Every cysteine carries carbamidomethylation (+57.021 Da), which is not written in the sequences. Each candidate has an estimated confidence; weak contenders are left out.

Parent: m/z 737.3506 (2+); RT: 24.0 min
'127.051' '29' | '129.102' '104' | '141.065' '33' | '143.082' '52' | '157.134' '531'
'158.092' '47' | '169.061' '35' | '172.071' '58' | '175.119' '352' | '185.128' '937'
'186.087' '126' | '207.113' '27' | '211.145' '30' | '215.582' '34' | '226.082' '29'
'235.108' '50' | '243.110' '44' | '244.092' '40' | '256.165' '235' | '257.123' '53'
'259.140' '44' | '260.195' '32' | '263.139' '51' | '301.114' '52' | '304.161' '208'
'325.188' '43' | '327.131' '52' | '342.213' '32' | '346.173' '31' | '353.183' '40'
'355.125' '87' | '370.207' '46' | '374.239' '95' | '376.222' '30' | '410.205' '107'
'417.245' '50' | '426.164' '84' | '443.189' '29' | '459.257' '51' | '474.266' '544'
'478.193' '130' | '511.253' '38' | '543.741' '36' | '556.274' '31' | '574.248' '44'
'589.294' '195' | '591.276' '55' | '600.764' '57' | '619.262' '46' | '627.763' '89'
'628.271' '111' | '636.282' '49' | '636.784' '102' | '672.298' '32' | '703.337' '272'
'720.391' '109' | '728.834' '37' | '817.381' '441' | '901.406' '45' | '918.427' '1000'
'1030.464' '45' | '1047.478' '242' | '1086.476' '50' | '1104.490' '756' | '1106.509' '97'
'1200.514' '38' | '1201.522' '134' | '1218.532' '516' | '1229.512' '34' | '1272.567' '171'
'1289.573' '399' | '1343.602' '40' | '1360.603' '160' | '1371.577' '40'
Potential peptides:
#1 IAANGETNNDGLER	confident, 99%
Modified residues: none
Formula: C58H96N20O25
Calculated monoisotopic mass: 1472.6855 Da
Precursor mass error: +0.7 ppm
Share of listed intensity explained: 77%
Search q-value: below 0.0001
Order not fixed by the main ion series: none
Peaks accounted for: 175.119 is y1+, 304.161 is y2+, 417.245 is y3+, 474.266 is y4+, 589.294 is y5+, 703.337 is y6+, 817.381 is y7+, 918.427 is y8+, 1047.478 is y9+, 1104.490 is y10+, 1218.532 is y11+, 1289.573 is y12+, 1360.603 is y13+, 185.128 is b2+, 256.165 is b3+, 370.207 is b4+, 556.274 is b6+, 158.092 is y1-NH3+, 901.406 is y8-NH3+, 1086.476 is y10-H2O+, 543.741 is y10-H2O++, 1200.514 is y11-H2O+, 600.764 is y11-H2O++, 636.282 is y12-H2O++, 672.298 is y13-NH3++, 353.183 is b4-NH3+, 410.205 is b5-NH3+, 157.134 is a2+, 342.213 is a4+, 728.834 is precursor-NH3++, 143.082 is AA internal, 172.071 is NG internal, 186.087 is AN internal, 243.110 is ANG internal, 257.123 is AAN internal, 301.114 is NGE internal

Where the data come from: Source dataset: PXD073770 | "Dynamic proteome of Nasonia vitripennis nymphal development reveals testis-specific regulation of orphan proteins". Organism of origin: Nasonia vitripennis. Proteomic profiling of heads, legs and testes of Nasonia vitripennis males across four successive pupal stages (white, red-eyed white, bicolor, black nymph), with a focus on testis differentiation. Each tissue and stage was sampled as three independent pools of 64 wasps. The digestion used trypsin. MS instrument: Q Exactive HF.